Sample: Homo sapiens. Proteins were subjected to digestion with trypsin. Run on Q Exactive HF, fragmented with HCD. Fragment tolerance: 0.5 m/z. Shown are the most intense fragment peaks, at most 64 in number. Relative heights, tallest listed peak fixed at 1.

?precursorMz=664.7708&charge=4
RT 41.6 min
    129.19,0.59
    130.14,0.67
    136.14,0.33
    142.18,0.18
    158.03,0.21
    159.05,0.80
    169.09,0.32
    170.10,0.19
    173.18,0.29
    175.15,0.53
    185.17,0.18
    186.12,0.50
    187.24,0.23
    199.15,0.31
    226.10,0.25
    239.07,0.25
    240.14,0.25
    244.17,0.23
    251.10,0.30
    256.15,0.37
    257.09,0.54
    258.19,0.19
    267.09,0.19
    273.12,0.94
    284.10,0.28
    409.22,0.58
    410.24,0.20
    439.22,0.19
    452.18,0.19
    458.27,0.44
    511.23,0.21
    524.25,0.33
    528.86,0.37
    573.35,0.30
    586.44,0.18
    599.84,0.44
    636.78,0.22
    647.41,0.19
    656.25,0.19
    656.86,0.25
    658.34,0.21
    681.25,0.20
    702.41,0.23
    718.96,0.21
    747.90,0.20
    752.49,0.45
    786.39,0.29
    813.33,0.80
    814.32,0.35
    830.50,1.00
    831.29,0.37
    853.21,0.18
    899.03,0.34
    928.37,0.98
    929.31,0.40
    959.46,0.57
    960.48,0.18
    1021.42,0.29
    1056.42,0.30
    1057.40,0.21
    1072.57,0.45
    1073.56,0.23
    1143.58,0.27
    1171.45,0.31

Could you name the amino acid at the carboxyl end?
R = arginine.

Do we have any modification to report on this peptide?
Yes, it bears carbamidomethylation on C11 and carbamidomethylation on C17.

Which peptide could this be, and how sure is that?
#1 NWDSLDEHGVC(cam)TADKDC(cam)EDAYR | secure

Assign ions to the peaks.
136.14 [immonium Y], 158.03 [y_1-NH3], 159.05 [immonium W], 175.15 [y_1], 273.12 [a_2], 284.10 [b_2-NH3], 409.22 [y_3], 410.24 [y_3 isotope], 524.25 [y_4], 586.44 [y_9^2], 599.84 [y_15^3], 681.25 [y_17^3], 718.96 [y_18^3], 747.90 [y_19^3], 752.49 [y_12^2], 786.39 [y_20^3], 813.33 [y_6], 814.32 [y_6 isotope], 830.50 [y_14^2], 899.03 [y_15^2], 928.37 [y_7], 929.31 [y_7 isotope], 1056.42 [y_8], 1057.40 [y_8 isotope], 1171.45 [y_9]

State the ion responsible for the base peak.
The peak at m/z 830.50 is y_14^2: the last 14 residues (GVCTADKDCEDAYR), charge 2+.

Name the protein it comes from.
Mitochondrial tRNA-specific 2-thiouridylase 1 (TRMU, O75648), residues 38 to 59.

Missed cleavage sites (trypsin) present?
1: after K15.

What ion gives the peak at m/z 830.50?
Identity of m/z 830.50: y_14^2 - the last 14 residues (GVCTADKDCEDAYR), charge 2+.